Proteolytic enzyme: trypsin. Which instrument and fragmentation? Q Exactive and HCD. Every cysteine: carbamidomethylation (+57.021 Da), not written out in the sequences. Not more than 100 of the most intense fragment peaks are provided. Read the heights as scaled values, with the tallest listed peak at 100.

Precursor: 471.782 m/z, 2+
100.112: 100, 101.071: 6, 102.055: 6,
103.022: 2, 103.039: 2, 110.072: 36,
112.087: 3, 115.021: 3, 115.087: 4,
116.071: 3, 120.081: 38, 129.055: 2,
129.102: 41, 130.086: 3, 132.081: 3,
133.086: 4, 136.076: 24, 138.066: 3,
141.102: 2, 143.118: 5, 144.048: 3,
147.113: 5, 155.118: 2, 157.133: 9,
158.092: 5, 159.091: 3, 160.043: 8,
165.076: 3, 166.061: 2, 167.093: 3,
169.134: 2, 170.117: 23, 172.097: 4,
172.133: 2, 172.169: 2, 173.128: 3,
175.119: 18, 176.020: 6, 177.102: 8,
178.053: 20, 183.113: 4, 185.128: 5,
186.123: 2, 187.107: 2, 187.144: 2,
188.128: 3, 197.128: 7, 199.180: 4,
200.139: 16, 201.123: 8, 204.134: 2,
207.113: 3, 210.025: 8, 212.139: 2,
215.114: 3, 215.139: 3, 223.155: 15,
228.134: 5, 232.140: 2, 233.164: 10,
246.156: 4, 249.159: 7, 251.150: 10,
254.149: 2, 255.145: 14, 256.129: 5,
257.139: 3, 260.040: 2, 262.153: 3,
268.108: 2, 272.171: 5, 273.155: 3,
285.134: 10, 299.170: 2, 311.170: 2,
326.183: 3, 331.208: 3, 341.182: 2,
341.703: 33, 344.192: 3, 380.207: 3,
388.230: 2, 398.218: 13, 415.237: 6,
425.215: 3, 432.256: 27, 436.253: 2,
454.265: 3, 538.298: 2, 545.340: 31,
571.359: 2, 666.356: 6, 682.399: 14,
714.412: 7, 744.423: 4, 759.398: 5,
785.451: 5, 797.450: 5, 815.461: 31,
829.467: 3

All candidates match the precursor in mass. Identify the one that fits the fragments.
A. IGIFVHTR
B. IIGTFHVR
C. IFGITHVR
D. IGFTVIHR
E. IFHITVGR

E

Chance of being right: 0.90
Peak assignments:
110.072  H immonium
112.087  R-NH3 immonium
120.081  F immonium
158.092  y1-NH3
175.119  y1
215.114  y2-NH3
232.140  y2
233.164  a2
331.208  y3
341.703  y6++
380.207  b3-H2O
398.218  b3
415.237  y7++
432.256  y4
545.340  y5
682.399  y6
829.467  y7